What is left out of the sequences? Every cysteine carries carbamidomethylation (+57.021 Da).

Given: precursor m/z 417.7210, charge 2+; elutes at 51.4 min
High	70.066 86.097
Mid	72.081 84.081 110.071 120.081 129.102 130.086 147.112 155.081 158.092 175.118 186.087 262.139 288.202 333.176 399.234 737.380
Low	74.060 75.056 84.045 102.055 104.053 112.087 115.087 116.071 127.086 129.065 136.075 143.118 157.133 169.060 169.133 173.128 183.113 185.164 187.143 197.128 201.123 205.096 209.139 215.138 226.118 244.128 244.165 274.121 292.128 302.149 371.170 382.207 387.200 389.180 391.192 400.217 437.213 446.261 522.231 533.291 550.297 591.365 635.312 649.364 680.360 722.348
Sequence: PGFSIADK (90%); or QM[Oxidation]ILEGK (5%)
Calculated monoisotopic mass: 833.4283 Da
Mass error: -1.0 ppm
Intensity explained: 62%
Bond coverage: 7 of 7
Precursor neutral mass: 833.427 Da
Fragment annotation for the first candidate:
imm. P	70.066
imm. K-NH3	84.081
imm. L/I	86.097
imm. F	120.081
a2	127.086
y1-H2O	129.102
y1-NH3	130.086
y1	147.112
b2	155.081
int. SI-CO	173.128
int. SI-H2O	183.113
int. SI	201.123
int. GF	205.096
y2-H2O	244.128
y2	262.139
int. GFS	292.128
b3	302.149
y3	333.176
b4-H2O	371.170
b4	389.180
y4	446.261
y5	533.291
y6	680.360
y7	737.380

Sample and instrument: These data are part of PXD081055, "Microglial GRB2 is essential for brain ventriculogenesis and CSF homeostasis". Sampled organism(s): Mus musculus. Sample details: material: whole brain; genotype: wild type (Grb2 fl/fl control). Peptides were generated by digestion with trypsin. Instrument and fragmentation method: Q Exactive Plus, HCD.